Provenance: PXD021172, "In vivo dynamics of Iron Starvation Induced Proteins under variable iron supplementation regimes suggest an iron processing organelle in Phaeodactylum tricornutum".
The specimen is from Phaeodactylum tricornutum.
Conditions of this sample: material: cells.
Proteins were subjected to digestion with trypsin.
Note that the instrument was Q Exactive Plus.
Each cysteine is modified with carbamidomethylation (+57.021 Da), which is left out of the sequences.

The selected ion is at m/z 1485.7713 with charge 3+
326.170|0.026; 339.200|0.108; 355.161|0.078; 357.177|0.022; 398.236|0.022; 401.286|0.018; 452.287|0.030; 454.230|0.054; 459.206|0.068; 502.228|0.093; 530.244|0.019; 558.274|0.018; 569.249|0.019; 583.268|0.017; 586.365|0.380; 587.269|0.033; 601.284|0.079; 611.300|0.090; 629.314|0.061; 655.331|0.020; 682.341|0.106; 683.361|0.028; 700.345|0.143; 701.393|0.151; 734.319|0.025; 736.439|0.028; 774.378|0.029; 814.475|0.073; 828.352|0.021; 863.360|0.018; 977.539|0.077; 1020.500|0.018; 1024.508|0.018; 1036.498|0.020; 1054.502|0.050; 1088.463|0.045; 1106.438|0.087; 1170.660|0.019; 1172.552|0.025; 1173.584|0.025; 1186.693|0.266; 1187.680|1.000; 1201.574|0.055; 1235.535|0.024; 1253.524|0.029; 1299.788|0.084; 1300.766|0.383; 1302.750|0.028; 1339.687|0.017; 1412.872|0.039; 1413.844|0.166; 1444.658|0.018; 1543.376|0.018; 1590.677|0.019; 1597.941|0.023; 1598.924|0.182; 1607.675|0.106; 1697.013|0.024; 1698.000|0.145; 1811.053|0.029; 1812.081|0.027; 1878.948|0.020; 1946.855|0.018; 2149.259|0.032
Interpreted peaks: y3 +ILR = 401.286 | y5 +GQ = 586.365 | y6 +N(+0.98) = 701.393 | y7 +L = 814.475 | y8 +Y = 977.539 | y10 +PL = 1187.680 | y11 +L = 1300.766 | y12 +I = 1413.844 | y14 +NA = 1598.924 | y15 +V = 1698.000 | y16 +I = 1811.053 | y19 +PIQ = 2149.259 | b4 = 459.206 | b5 +V = 558.274 | b6 +A = 629.314 | b7 +A = 700.345 | b10 +PQE = 1054.502 | b11 +F = 1201.574 | y10-NH3 = 1170.660 | b3-H2O = 326.170 | b6-H2O = 611.300 | b7-H2O = 682.341 | b10-H2O = 1036.498 | int PIQ = 339.200 | int PQE = 355.161 | int DVAA = 357.177 | int IVNA = 398.236 | int PIQI = 452.287 | int QDPI = 454.230 | int PQEF = 502.228 | int PNDM(+15.99)IF = 734.319
Sequence: TELDVAAPQEFPNDM(+15.99)IFEQDPIQIVNAILPLYLN(+0.98)GQILR (prob. 85%)
Modifications: oxidation on M15 and deamidation on N34 | Elemental formula: C202H316N48O63S | Share of listed intensity explained: 74% | Bonds covered: 18 of 38 | Taxon: Phaeodactylum tricornutum | Observed mass: 4454.292 Da